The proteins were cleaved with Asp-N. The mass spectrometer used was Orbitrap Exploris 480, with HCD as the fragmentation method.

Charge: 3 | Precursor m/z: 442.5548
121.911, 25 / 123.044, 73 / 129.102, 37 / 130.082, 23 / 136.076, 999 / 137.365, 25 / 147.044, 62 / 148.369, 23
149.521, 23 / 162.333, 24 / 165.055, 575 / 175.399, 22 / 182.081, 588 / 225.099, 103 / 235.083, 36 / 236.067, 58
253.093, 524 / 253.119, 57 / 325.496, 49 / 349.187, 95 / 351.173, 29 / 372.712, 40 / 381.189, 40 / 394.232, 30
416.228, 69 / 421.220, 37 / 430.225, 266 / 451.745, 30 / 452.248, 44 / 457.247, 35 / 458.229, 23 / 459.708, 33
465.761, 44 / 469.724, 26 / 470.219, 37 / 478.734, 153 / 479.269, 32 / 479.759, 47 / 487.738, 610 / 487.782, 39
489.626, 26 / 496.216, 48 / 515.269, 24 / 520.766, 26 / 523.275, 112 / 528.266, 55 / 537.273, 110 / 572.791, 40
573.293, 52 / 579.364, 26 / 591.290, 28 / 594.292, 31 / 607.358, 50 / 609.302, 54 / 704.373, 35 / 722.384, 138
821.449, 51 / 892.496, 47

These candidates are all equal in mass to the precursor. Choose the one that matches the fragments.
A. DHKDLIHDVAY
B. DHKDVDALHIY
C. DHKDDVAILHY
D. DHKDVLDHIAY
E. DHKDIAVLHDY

DHKDLIHDVAY, option A. Ion types: b and y; matched: 11 for A, 5 for B, 5 for C, 7 for D and 8 for E.

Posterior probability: 0.99
Annotated peaks: 136.08 -> imm(Y), 182.08 -> y1, 225.10 -> a2, 235.08 -> b2-18, 253.09 -> b2, 253.12 -> y2, 381.19 -> b3, 421.22 -> b7-18^2, 430.23 -> b7^2, 478.73 -> b8-18^2, 487.74 -> b8^2, 496.22 -> b4, 528.27 -> b9-18^2, 537.27 -> b9^2, 572.79 -> b10^2, 573.29 -> b10^2 isotope, 591.29 -> b5-18, 609.30 -> b5, 704.37 -> b6-18, 722.38 -> b6